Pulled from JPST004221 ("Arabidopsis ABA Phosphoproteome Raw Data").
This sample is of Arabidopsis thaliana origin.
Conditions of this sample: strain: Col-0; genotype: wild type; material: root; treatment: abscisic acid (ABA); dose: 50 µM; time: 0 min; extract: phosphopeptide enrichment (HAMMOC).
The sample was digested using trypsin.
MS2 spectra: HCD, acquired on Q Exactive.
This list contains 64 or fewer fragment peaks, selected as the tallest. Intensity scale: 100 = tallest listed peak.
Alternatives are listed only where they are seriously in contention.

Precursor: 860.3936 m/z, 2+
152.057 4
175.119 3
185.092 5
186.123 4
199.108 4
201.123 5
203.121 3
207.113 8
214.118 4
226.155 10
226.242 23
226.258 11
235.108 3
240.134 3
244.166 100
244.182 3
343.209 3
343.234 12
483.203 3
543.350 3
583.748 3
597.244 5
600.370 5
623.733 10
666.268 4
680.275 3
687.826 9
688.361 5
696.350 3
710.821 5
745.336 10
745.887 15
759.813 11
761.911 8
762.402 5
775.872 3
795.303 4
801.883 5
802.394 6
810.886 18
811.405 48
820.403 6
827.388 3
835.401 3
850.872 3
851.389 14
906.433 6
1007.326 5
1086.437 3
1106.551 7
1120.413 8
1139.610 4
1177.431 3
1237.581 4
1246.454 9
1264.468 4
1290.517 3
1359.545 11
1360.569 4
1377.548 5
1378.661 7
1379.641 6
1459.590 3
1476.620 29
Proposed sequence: VMDHNS(ph)ENLGSIVPK
ID confidence: very high, 99%
Alternatives: none found
Modifications: phosphorylation on S6 | Elemental formula: C69H115N20O27PS | Calculated monoisotopic mass: 1718.7699 Da | Intensity explained: 62% | Bond coverage: 10 of 14 | Residues whose order the peaks leave open: V1-M2, S6-N8, P14-K15
Marked peaks: 201.123 internal SI, 203.121 a2, 226.155 y2-18, 244.166 y2, 343.234 y3, 483.203 b4, 543.350 y5, 583.748 b11-98^2+, 597.244 b5, 600.370 y6, 623.733 b11-18^2+, 666.268 b6-98, 680.275 b12-18^2+, 687.826 y12^2+, 696.350 y13-98^2+, 745.336 y13^2+, 795.303 b7-98, 811.405 p-98^2+, 851.389 p-18^2+, 1007.326 b8, 1120.413 b9, 1139.610 y11-98, 1177.431 b10, 1237.581 y11, 1246.454 b11-18, 1264.468 b11, 1359.545 b12-18, 1377.548 b12, 1459.590 b13-17, 1476.620 b13